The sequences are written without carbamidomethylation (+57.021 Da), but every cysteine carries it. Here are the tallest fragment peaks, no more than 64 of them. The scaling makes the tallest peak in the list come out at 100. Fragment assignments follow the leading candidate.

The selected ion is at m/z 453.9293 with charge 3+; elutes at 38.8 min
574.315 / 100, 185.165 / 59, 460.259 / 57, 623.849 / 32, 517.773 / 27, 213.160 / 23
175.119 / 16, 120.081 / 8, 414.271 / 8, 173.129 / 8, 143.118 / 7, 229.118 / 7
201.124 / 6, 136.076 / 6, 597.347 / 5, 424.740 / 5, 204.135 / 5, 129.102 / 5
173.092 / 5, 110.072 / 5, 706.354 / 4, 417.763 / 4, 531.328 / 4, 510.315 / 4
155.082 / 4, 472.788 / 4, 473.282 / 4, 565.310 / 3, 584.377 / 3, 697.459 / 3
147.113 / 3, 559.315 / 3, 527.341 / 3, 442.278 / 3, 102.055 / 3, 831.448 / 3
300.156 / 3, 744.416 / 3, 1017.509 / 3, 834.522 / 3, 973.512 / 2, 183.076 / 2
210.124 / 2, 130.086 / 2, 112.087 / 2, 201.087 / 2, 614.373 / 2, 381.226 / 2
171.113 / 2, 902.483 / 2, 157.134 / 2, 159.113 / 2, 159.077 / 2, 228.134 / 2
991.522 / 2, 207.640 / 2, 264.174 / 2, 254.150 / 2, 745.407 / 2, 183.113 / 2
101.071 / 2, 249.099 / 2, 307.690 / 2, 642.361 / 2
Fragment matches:
175.119: y1 +R
527.341: y4 +PVR
264.174: y4++
614.373: y5 +S
307.690: y5++
381.226: y6++ +F
424.740: y7++ +S
460.259: y8++ +A
517.773: y9++ +D
574.315: y10++ +L
623.849: y11++ +V
213.160: b2 +IV
510.315: y4-NH3
597.347: y5-NH3
744.416: y6-NH3
831.448: y7-NH3
902.483: y8-NH3
1017.509: y9-NH3
565.310: y10-H2O++
185.165: a2
159.077: internal AS
201.124: internal LD-CO
229.118: internal LD
300.156: internal LDA
112.087: immonium R-NH3
120.081: immonium F
Candidate peptides:
* IVLDASFSPVRR - 0.99
Modified residues: none; Elemental formula: C61H102N18O17; Theoretical neutral mass: 1358.7670 Da; Mass error: -0.7 ppm; Cleavages seen: 9 of 11; From protein: DNA-directed RNA polymerase subunit alpha (rpoA, Q0K645); Taxon: Cupriavidus necator; Observed mass: 1358.766 Da

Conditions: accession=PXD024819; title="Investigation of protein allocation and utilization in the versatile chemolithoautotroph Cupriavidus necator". The sample was prepared from Cupriavidus necator H16. Experimental condition: strain: H16 (DSM 428); genome: GCA_000009285.2; material: whole cells; setting: chemostat steady state; medium: minimal medium, ammonium limitation (fructose carbon source); dilution rate: 0.20 per hour. Protein cleavage by trypsin. Spectra were recorded on Q Exactive HF using HCD fragmentation.